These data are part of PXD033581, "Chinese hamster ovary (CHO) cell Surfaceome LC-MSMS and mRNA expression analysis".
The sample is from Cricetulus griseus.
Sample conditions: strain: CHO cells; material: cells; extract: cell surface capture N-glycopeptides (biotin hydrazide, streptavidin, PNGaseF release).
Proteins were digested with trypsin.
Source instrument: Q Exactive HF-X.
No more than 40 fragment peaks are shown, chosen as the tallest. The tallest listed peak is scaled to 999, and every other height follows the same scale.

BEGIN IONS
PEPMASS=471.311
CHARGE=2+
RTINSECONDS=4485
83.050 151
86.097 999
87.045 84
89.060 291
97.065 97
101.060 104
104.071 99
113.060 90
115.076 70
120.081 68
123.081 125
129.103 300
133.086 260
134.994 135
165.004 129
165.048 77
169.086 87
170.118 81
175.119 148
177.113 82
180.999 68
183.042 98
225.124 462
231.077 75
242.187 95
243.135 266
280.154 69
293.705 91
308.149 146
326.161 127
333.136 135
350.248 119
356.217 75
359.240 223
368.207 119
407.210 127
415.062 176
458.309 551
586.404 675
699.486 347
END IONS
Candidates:
1. (+42.01)-SILKVLAR 0.99
Bonds covered: 5 of 7
Measured neutral mass: 940.607 Da
Stretches of unproven order: S1-I2, L6-A7
Fragment assignments: {"86.097": "immonium L/I", "175.119": "y1", "225.124": "b2-H2O", "242.187": "int. LK", "243.135": "b2", "293.705": "y5++", "350.248": "y6++", "356.217": "b3", "359.240": "y3", "458.309": "y4", "586.404": "y5", "699.486": "y6"}